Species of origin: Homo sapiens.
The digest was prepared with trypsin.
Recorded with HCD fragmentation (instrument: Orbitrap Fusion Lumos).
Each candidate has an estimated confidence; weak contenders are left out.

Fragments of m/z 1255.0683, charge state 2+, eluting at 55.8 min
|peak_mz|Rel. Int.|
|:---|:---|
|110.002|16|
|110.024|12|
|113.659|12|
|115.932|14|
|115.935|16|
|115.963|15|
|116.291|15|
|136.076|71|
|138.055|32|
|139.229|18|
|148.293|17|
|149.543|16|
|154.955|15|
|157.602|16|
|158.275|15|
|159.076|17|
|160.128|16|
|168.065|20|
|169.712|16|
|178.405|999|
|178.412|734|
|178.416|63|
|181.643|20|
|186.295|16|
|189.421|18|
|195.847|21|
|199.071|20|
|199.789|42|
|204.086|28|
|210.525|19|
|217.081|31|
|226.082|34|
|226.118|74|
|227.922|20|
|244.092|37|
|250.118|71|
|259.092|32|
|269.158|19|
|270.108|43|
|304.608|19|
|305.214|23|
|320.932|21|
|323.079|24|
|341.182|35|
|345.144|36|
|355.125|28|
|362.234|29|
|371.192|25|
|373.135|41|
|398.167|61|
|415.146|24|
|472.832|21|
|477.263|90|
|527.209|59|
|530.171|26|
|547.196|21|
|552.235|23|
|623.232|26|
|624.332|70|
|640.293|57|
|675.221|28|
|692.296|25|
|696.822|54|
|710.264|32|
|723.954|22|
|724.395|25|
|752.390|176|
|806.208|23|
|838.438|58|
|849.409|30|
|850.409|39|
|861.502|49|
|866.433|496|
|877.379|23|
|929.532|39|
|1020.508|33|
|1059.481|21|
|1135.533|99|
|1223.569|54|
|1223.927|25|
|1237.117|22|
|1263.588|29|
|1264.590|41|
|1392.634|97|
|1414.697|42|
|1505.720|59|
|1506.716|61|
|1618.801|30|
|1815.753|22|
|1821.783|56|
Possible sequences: {"(tmtpro)-GDFQNPGDQELLSSEENYY": "99%"}
Mods: a TMTpro tag on the N-terminus
Formula: C103[13C]7H158N24[15N]2O41
Intensity explained: 35%
Backbone bonds with an ion: 12 of 18
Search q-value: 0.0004
Source protein: Rho GTPase-activating protein 12 (ARHGAP12, Q8IWW6)
Protein positions: 307-325
Observed mass: 2508.122 Da
Termini: one end was not made by the enzyme
Order taken from the database: P6-G7, S13-N17
Peaks accounted for: y2 at 345.144, b1 at 362.234, b2 at 477.263, b3 at 624.332, b4 at 752.390, b5 at 866.433, b7 at 1020.508, b8 at 1135.533, b9 at 1263.588, b10 at 1392.634, b11 at 1505.720, b12 at 1618.801, b5-NH3 at 849.409, a4 at 724.395, a5 at 838.438, int PGD at 270.108, int DQE-H2O at 355.125, int QEL at 371.192, int DQE at 373.135, int PGDQ at 398.167, int PGDQE at 527.209, int PGDQEL at 640.293, imm(Y) at 136.076, tag ion at 305.214, b9 13C at 1264.590, b11 13C at 1506.716